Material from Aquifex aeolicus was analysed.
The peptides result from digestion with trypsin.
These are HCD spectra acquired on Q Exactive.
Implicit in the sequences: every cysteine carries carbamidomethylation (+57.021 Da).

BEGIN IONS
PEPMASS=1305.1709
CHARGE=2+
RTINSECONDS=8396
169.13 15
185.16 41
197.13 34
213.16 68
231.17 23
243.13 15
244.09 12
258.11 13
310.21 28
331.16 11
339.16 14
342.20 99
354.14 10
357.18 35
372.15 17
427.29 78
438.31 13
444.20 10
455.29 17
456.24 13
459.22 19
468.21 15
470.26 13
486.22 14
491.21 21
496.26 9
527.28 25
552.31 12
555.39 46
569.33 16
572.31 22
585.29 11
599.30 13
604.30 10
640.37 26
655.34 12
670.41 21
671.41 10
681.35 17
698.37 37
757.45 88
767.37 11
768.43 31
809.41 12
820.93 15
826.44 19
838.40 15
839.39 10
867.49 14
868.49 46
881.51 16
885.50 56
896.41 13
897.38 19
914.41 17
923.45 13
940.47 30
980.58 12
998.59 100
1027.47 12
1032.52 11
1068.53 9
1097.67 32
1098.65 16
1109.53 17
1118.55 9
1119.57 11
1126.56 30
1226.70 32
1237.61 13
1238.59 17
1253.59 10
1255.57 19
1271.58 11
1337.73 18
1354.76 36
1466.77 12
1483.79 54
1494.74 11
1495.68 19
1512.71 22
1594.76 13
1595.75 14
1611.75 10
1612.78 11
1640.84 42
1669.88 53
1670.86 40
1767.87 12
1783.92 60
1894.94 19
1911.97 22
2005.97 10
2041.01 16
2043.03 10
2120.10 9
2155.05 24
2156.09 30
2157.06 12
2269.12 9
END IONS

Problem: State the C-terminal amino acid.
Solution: That is valine (V).

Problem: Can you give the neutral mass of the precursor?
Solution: Applying (m/z − 1.00728) × 2 yields 2608.327 Da.

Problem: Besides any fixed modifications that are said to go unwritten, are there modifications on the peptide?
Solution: Nope.

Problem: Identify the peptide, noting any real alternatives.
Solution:
1. VIELNEQNWEQEVLQSDKPVLV (99%)

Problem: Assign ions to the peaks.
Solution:
ion	m/z
int PV-CO	169.13
a2	185.16
int PV	197.13
b2	213.16
y2	231.17
int IE	243.13
int NE	244.09
int EQ	258.11
int PVL	310.21
int SDK	331.16
int ELN-H2O	339.16
b3	342.20
int NEQ-H2O	354.14
int ELN	357.18
int NEQ	372.15
y4	427.29
int KPVL	438.31
b4	455.29
int QSDK	459.22
int IELN	470.26
int ELNE	486.22
b5-NH3	552.31
y5	555.39
b5	569.33
y6	670.41
b6-NH3	681.35
b6	698.37
y7	757.45
b7-NH3	809.41
b7	826.44
y8-H2O	867.49
y8-NH3	868.49
y8	885.50
b8-NH3	923.45
b8	940.47
y9-H2O	980.58
y9	998.59
y10	1097.67
b9-NH3	1109.53
b9	1126.56
y11	1226.70
b21-H2O²⁺	1237.61
b10	1255.57
y12-NH3	1337.73
y12	1354.76
y13-NH3	1466.77
y13	1483.79
b12-NH3	1495.68
b12	1512.71
b13-NH3	1594.76
b13-NH3+i	1595.75
b13	1611.75
y14	1669.88
y15	1783.92
y16-NH3	1894.94
y16	1911.97
y17	2041.01
y18	2155.05

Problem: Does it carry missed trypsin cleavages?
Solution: None present.

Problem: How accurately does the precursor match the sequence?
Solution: The error is -4.3 ppm relative to the theoretical m/z of 1305.1765.

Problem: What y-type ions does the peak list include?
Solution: y2, y4, y5, y6, y7, y8, y9, y10, y11, y12, y13, y14, y15, y16, y17 and y18.